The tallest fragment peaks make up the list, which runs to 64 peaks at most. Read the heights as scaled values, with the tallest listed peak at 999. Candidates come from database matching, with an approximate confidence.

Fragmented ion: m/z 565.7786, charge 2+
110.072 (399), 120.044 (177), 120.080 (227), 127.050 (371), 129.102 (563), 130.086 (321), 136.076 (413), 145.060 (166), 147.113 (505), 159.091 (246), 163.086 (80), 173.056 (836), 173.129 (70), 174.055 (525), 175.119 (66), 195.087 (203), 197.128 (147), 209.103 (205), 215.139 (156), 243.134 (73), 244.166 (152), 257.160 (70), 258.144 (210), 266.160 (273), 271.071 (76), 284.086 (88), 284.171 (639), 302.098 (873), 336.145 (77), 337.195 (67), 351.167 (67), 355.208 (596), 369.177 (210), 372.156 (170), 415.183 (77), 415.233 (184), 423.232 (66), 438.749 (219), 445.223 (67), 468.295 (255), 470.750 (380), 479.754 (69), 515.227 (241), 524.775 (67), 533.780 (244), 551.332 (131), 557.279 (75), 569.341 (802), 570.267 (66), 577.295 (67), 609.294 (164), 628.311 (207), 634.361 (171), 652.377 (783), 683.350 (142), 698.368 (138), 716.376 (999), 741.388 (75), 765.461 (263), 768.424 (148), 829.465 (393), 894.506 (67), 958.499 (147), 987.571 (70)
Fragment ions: 110.072 [immonium H]; 129.102 [y1-H2O]; 130.086 [y1-NH3]; 145.060 [a2]; 147.113 [y1]; 173.056 [b2]; 197.128 [int(TL-H2O)]; 209.103 [int(AH)]; 215.139 [int(TL)]; 243.134 [int(EL)]; 266.160 [y2-H2O]; 284.086 [b3-H2O]; 284.171 [y2]; 302.098 [b3]; 337.195 [y3-H2O]; 355.208 [y3]; 415.183 [b4]; 415.233 [y7(2+)]; 423.232 [int(TLAH)]; 468.295 [y4]; 470.750 [y8-H2O(2+)]; 479.754 [y8(2+)]; 533.780 [precursor-CH4SO(2+)]; 551.332 [y5-H2O]; 569.341 [y5]; 652.377 [y6-CH4SO]; 698.368 [y6-H2O]; 716.376 [y6]; 765.461 [y7-CH4SO]; 829.465 [y7]; 894.506 [y8-CH4SO]; 958.499 [y8]
Peptide: GDELM[Oxidation]TLAHK - confident
Mods: oxidation on M5 | Molecular formula: C47H79N13O17S | Theoretical neutral mass: 1129.5438 Da | Intensity explained: 68% | Observed mass: 1129.543 Da

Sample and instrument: The sample originates from Homo sapiens. For these spectra the fragmentation method was HCD.